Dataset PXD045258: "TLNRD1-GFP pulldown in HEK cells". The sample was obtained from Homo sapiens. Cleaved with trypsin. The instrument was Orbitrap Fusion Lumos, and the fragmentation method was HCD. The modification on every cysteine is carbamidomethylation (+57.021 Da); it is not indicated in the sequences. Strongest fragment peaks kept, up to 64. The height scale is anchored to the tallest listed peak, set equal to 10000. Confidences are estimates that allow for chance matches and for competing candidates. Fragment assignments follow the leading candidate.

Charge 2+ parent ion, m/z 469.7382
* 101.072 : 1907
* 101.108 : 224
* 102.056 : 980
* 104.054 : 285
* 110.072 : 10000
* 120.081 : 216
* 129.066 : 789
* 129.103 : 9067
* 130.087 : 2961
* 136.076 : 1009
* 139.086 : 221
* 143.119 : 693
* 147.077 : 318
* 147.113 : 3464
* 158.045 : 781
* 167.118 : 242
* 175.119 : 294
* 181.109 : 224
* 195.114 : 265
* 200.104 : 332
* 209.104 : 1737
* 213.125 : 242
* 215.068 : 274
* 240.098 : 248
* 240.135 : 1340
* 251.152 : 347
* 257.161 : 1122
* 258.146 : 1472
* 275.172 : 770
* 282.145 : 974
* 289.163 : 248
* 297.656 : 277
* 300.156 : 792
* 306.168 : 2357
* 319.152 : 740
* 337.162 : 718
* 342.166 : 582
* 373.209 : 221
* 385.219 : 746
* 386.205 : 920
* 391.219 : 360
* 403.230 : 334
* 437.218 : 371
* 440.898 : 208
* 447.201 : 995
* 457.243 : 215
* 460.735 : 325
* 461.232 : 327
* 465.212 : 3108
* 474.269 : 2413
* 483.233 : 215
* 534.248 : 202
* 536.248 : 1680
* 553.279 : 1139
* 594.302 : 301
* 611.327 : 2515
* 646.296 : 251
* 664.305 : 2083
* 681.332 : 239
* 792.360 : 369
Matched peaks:
101.072 a1+
101.108 imm(K)
102.056 imm(E)
110.072 imm(H)
129.103 y1-H2O+
130.087 y1-NH3+
147.113 y1+
200.104 b2+
258.146 y2-H2O+
319.152 b3-H2O+
337.162 b3+
373.209 y3+
460.735 prec-H2O++
461.232 prec-NH3++
646.296 b6-NH3+
792.360 b7+
Ranked matches:
1. QAHQTPEK	90%
Modified residues: none
Molecular formula: C39H63N13O14
Monoisotopic mass: 937.4617 Da
Mass error: +0.1 ppm
Share of listed intensity explained: 49%
Backbone bonds with an ion: 4 of 7
Protein: Serine/threonine-protein kinase Nek1 (NEK1, Q96PY6)
Residues: 340-347
Protein's organism: Homo sapiens
Neutral mass: 937.462 Da
Order not shown by the fragments: Q1-A2, Q4-T5, P6-E7